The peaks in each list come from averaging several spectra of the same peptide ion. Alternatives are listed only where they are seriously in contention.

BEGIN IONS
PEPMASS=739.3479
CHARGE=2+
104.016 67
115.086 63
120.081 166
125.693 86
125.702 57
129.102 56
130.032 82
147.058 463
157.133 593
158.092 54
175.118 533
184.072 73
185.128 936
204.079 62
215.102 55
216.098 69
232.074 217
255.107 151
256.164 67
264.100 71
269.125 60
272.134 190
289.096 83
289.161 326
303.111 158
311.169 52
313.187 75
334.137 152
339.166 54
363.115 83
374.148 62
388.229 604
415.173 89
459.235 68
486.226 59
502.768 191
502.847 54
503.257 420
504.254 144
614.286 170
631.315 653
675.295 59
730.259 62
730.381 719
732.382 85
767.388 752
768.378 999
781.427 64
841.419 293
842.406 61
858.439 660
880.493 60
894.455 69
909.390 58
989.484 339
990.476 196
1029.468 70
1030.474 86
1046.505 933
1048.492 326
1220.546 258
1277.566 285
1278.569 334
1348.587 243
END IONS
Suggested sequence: IAAGC(ox)GMQVQDVNR - 99%
Mods: oxidation on C5 | Chemical formula: C58H100N20O21S2 | Calculated monoisotopic mass: 1476.6813 Da | Explained intensity: 56% | Source protein: Signal recognition particle protein (ffh, P0AGD7)
Annotated peaks:
| m/z | ion |
|---|---|
| 175.118 | y1 |
| 289.161 | y2 |
| 388.229 | y3 |
| 503.257 | y4 |
| 631.315 | y5 |
| 730.381 | y6 |
| 858.439 | y7 |
| 989.484 | y8 |
| 1046.505 | y9 |
| 185.128 | b2 |
| 256.164 | b3 |
| 313.187 | b4 |
| 158.092 | y1-NH3 |
| 272.134 | y2-NH3 |
| 486.226 | y4-NH3 |
| 614.286 | y5-NH3 |
| 841.419 | y7-NH3 |
| 1029.468 | y9-NH3 |
| 157.133 | a2 |
| 215.102 | int DV |
| 504.254 | y4 13C |
| 990.476 | y8 13C |
| 1030.474 | y9-NH3 13C |

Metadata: Sample from Escherichia coli. MS/MS fragmentation: HCD.